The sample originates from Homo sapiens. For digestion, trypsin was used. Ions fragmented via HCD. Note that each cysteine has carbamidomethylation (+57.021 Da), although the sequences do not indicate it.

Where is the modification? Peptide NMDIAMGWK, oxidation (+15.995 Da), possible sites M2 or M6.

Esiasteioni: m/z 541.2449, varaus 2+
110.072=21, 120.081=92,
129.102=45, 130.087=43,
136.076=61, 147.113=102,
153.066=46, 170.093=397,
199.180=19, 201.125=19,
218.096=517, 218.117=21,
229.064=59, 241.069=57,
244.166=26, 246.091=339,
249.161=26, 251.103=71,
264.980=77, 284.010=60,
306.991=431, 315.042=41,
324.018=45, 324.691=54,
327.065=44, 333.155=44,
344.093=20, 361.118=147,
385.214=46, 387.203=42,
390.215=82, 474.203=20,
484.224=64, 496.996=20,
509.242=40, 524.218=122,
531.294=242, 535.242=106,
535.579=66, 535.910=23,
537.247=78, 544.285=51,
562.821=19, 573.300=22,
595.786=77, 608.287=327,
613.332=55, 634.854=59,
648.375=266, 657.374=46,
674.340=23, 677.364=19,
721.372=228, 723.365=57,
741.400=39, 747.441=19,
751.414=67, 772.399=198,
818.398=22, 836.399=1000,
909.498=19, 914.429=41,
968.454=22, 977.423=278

NMDIAM(ox)GWK, with M6 as the site. It is M6, and not M2, that fits b2 at 246.091, y5 at 608.287 and y7 at 836.399.

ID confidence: 0.99
Ion assignments: 836.399 [y7], 218.096 [a2], 246.091 [b2], 608.287 [y5], 721.372 [y6], 772.399 [y7-64], 361.118 [b3], 147.113 [y1], 390.215 [y3], 537.247 [y4], 484.224 [y8(2+)], 229.064 [b2-17], 657.374 [y6-64], 129.102 [y1-18], 130.087 [y1-17], 344.093 [b3-17], 474.203 [b4]